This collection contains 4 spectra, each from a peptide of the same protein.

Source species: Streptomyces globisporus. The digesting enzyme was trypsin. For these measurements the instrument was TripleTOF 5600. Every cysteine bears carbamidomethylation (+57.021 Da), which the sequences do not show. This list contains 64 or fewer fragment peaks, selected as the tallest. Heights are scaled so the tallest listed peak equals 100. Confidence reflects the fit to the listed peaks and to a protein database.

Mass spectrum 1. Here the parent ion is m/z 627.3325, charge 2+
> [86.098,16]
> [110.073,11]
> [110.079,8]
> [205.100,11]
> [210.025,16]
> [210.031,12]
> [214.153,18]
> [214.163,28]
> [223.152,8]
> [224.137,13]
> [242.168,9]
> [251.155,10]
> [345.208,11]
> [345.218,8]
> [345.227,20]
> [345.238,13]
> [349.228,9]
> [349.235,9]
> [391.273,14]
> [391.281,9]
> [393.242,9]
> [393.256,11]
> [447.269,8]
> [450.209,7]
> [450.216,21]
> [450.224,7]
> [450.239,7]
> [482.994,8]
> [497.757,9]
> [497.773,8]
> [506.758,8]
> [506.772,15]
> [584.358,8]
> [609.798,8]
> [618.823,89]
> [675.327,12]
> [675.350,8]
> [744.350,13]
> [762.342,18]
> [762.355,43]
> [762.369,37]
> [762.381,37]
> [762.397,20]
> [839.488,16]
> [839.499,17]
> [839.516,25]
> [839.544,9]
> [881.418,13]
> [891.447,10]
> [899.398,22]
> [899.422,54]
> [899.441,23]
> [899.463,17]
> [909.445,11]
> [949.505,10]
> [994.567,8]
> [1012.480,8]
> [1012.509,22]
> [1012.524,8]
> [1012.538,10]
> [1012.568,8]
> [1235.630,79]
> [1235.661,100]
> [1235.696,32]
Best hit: QIIHSQSDIGR
Confidence: 0.99
Other contenders: none
Identified fragments:
> [86.098,16] <immonium L/I>
> [110.073,11] <immonium H>
> [110.079,8] <unassigned>
> [205.100,11] <unassigned>
> [210.025,16] <unassigned>
> [210.031,12] <unassigned>
> [214.153,18] <a2>
> [214.163,28] <unassigned>
> [223.152,8] <unassigned>
> [224.137,13] <b2-H2O>
> [242.168,9] <unassigned>
> [251.155,10] <unassigned>
> [345.208,11] <unassigned>
> [345.218,8] <unassigned>
> [345.227,20] <y3>
> [345.238,13] <unassigned>
> [349.228,9] <unassigned>
> [349.235,9] <unassigned>
> [391.273,14] <unassigned>
> [391.281,9] <unassigned>
> [393.242,9] <unassigned>
> [393.256,11] <unassigned>
> [447.269,8] <unassigned>
> [450.209,7] <unassigned>
> [450.216,21] <unassigned>
> [450.224,7] <y8++>
> [450.239,7] <unassigned>
> [482.994,8] <unassigned>
> [497.757,9] <y9-H2O++>
> [497.773,8] <unassigned>
> [506.758,8] <y9++>
> [506.772,15] <unassigned>
> [584.358,8] <unassigned>
> [609.798,8] <unassigned>
> [618.823,89] <p-NH3++>
> [675.327,12] <unassigned>
> [675.350,8] <y6>
> [744.350,13] <unassigned>
> [762.342,18] <unassigned>
> [762.355,43] <unassigned>
> [762.369,37] <y7>
> [762.381,37] <unassigned>
> [762.397,20] <unassigned>
> [839.488,16] <unassigned>
> [839.499,17] <unassigned>
> [839.516,25] <unassigned>
> [839.544,9] <unassigned>
> [881.418,13] <y8-H2O>
> [891.447,10] <b8-H2O>
> [899.398,22] <unassigned>
> [899.422,54] <unassigned>
> [899.441,23] <y8>
> [899.463,17] <unassigned>
> [909.445,11] <b8>
> [949.505,10] <unassigned>
> [994.567,8] <unassigned>
> [1012.480,8] <unassigned>
> [1012.509,22] <unassigned>
> [1012.524,8] <y9>
> [1012.538,10] <unassigned>
> [1012.568,8] <unassigned>
> [1235.630,79] <unassigned>
> [1235.661,100] <unassigned>
> [1235.696,32] <unassigned>

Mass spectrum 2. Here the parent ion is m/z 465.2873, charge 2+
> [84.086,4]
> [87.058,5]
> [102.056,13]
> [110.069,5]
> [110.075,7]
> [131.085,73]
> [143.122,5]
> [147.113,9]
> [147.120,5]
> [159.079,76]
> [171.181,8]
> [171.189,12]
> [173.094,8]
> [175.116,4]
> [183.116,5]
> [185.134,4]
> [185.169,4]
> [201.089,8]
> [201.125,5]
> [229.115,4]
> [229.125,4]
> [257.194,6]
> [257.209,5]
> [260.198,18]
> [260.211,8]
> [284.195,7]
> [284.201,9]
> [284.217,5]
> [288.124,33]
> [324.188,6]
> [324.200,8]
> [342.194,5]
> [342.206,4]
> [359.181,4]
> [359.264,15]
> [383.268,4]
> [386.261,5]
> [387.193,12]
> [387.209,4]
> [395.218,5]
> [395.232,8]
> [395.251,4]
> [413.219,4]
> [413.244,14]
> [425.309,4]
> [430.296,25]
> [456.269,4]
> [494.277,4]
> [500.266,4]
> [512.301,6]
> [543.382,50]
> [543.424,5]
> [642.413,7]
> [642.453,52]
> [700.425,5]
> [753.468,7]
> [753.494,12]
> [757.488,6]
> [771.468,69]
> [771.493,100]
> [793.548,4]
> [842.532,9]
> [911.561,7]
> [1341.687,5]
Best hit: SAEVLAVLK
Confidence: 0.99
Other contenders: none
Identified fragments:
> [84.086,4] <unassigned>
> [87.058,5] <unassigned>
> [102.056,13] <immonium E>
> [110.069,5] <unassigned>
> [110.075,7] <unassigned>
> [131.085,73] <unassigned>
> [143.122,5] <unassigned>
> [147.113,9] <y1>
> [147.120,5] <unassigned>
> [159.079,76] <b2>
> [171.181,8] <unassigned>
> [171.189,12] <unassigned>
> [173.094,8] <unassigned>
> [175.116,4] <unassigned>
> [183.116,5] <unassigned>
> [185.134,4] <unassigned>
> [185.169,4] <unassigned>
> [201.089,8] <unassigned>
> [201.125,5] <unassigned>
> [229.115,4] <unassigned>
> [229.125,4] <unassigned>
> [257.194,6] <unassigned>
> [257.209,5] <unassigned>
> [260.198,18] <y2>
> [260.211,8] <unassigned>
> [284.195,7] <internal-VLA>
> [284.201,9] <unassigned>
> [284.217,5] <unassigned>
> [288.124,33] <b3>
> [324.188,6] <unassigned>
> [324.200,8] <unassigned>
> [342.194,5] <unassigned>
> [342.206,4] <unassigned>
> [359.181,4] <unassigned>
> [359.264,15] <y3>
> [383.268,4] <unassigned>
> [386.261,5] <unassigned>
> [387.193,12] <b4>
> [387.209,4] <unassigned>
> [395.218,5] <unassigned>
> [395.232,8] <unassigned>
> [395.251,4] <unassigned>
> [413.219,4] <unassigned>
> [413.244,14] <unassigned>
> [425.309,4] <unassigned>
> [430.296,25] <y4>
> [456.269,4] <unassigned>
> [494.277,4] <unassigned>
> [500.266,4] <b5>
> [512.301,6] <unassigned>
> [543.382,50] <y5>
> [543.424,5] <unassigned>
> [642.413,7] <unassigned>
> [642.453,52] <y6>
> [700.425,5] <unassigned>
> [753.468,7] <unassigned>
> [753.494,12] <y7-H2O>
> [757.488,6] <unassigned>
> [771.468,69] <unassigned>
> [771.493,100] <y7>
> [793.548,4] <unassigned>
> [842.532,9] <y8>
> [911.561,7] <unassigned>
> [1341.687,5] <unassigned>

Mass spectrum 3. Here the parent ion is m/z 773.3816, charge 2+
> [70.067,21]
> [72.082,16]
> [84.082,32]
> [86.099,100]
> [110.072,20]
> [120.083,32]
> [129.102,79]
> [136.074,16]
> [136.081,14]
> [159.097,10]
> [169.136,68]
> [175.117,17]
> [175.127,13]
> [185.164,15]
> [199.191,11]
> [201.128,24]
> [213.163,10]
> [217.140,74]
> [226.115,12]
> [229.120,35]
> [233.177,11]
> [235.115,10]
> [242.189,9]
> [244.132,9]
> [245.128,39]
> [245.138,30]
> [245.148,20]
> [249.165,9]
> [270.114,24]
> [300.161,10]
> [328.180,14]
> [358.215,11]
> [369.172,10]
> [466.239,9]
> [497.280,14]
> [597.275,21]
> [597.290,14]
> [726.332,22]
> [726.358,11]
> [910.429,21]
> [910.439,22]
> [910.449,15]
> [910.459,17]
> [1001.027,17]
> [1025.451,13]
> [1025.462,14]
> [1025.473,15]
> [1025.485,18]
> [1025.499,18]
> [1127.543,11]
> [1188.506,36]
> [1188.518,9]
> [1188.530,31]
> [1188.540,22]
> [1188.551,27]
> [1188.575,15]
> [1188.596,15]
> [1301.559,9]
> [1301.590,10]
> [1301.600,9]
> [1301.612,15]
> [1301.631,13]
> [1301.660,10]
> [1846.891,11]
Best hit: LMIYDALEMQYR
Confidence: 0.90
Other contenders: none
Identified fragments:
> [70.067,21] <unassigned>
> [72.082,16] <unassigned>
> [84.082,32] <unassigned>
> [86.099,100] <immonium L/I>
> [110.072,20] <unassigned>
> [120.083,32] <unassigned>
> [129.102,79] <unassigned>
> [136.074,16] <immonium Y>
> [136.081,14] <unassigned>
> [159.097,10] <unassigned>
> [169.136,68] <unassigned>
> [175.117,17] <y1>
> [175.127,13] <unassigned>
> [185.164,15] <unassigned>
> [199.191,11] <unassigned>
> [201.128,24] <unassigned>
> [213.163,10] <unassigned>
> [217.140,74] <a2>
> [226.115,12] <unassigned>
> [229.120,35] <unassigned>
> [233.177,11] <unassigned>
> [235.115,10] <unassigned>
> [242.189,9] <unassigned>
> [244.132,9] <unassigned>
> [245.128,39] <b2>
> [245.138,30] <unassigned>
> [245.148,20] <unassigned>
> [249.165,9] <unassigned>
> [270.114,24] <unassigned>
> [300.161,10] <unassigned>
> [328.180,14] <unassigned>
> [358.215,11] <b3>
> [369.172,10] <unassigned>
> [466.239,9] <y3>
> [497.280,14] <unassigned>
> [597.275,21] <y4>
> [597.290,14] <unassigned>
> [726.332,22] <y5>
> [726.358,11] <unassigned>
> [910.429,21] <unassigned>
> [910.439,22] <unassigned>
> [910.449,15] <y7>
> [910.459,17] <unassigned>
> [1001.027,17] <unassigned>
> [1025.451,13] <unassigned>
> [1025.462,14] <unassigned>
> [1025.473,15] <y8>
> [1025.485,18] <unassigned>
> [1025.499,18] <unassigned>
> [1127.543,11] <unassigned>
> [1188.506,36] <unassigned>
> [1188.518,9] <unassigned>
> [1188.530,31] <unassigned>
> [1188.540,22] <y9>
> [1188.551,27] <unassigned>
> [1188.575,15] <unassigned>
> [1188.596,15] <unassigned>
> [1301.559,9] <unassigned>
> [1301.590,10] <unassigned>
> [1301.600,9] <unassigned>
> [1301.612,15] <y10>
> [1301.631,13] <unassigned>
> [1301.660,10] <unassigned>
> [1846.891,11] <unassigned>

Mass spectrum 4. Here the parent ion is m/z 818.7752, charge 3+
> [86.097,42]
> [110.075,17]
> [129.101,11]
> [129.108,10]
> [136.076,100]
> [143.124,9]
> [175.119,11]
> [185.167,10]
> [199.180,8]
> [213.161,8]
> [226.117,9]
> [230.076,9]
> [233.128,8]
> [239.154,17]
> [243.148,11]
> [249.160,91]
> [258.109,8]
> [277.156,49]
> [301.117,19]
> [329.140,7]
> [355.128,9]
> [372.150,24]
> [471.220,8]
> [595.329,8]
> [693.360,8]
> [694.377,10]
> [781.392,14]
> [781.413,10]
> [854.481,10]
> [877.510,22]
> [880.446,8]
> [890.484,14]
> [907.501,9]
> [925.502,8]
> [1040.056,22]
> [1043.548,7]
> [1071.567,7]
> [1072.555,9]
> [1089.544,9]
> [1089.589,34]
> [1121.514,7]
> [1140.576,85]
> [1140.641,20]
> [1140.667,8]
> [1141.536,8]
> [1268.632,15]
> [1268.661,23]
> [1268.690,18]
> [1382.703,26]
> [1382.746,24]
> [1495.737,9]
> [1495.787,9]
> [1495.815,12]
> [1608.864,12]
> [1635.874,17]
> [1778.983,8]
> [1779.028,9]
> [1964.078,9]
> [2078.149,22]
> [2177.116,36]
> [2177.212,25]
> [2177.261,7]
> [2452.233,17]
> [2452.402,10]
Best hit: YLVNDAAVLLNKPYVWGSIYR
Confidence: 0.99
Other contenders: none
Identified fragments:
> [86.097,42] <immonium L/I>
> [110.075,17] <unassigned>
> [129.101,11] <unassigned>
> [129.108,10] <unassigned>
> [136.076,100] <immonium Y>
> [143.124,9] <unassigned>
> [175.119,11] <y1>
> [185.167,10] <unassigned>
> [199.180,8] <unassigned>
> [213.161,8] <internal-LV>
> [226.117,9] <unassigned>
> [230.076,9] <internal-ND>
> [233.128,8] <unassigned>
> [239.154,17] <unassigned>
> [243.148,11] <unassigned>
> [249.160,91] <a2>
> [258.109,8] <internal-DAA>
> [277.156,49] <b2>
> [301.117,19] <internal-NDA>
> [329.140,7] <unassigned>
> [355.128,9] <unassigned>
> [372.150,24] <internal-NDAA>
> [471.220,8] <unassigned>
> [595.329,8] <y5>
> [693.360,8] <unassigned>
> [694.377,10] <unassigned>
> [781.392,14] <y6>
> [781.413,10] <unassigned>
> [854.481,10] <y14++>
> [877.510,22] <unassigned>
> [880.446,8] <unassigned>
> [890.484,14] <unassigned>
> [907.501,9] <unassigned>
> [925.502,8] <y16++>
> [1040.056,22] <y18++>
> [1043.548,7] <y8>
> [1071.567,7] <unassigned>
> [1072.555,9] <unassigned>
> [1089.544,9] <unassigned>
> [1089.589,34] <y19++>
> [1121.514,7] <unassigned>
> [1140.576,85] <y9>
> [1140.641,20] <unassigned>
> [1140.667,8] <unassigned>
> [1141.536,8] <unassigned>
> [1268.632,15] <unassigned>
> [1268.661,23] <unassigned>
> [1268.690,18] <y10>
> [1382.703,26] <y11>
> [1382.746,24] <unassigned>
> [1495.737,9] <unassigned>
> [1495.787,9] <unassigned>
> [1495.815,12] <y12>
> [1608.864,12] <y13>
> [1635.874,17] <unassigned>
> [1778.983,8] <y15>
> [1779.028,9] <unassigned>
> [1964.078,9] <unassigned>
> [2078.149,22] <unassigned>
> [2177.116,36] <unassigned>
> [2177.212,25] <unassigned>
> [2177.261,7] <unassigned>
> [2452.233,17] <unassigned>
> [2452.402,10] <unassigned>

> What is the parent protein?
Probable adenylyltransferase/sulfurtransferase MoeZ (moeZ, A0A2U8NL59).

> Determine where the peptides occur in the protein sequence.
QIIHSQSDIGR (83-93), YLVNDAAVLLNKPYVWGSIYR (145-165), LMIYDALEMQYR (233-244), SAEVLAVLK (356-364).

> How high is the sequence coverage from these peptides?
Covered: 53 of 392 residues = 14%.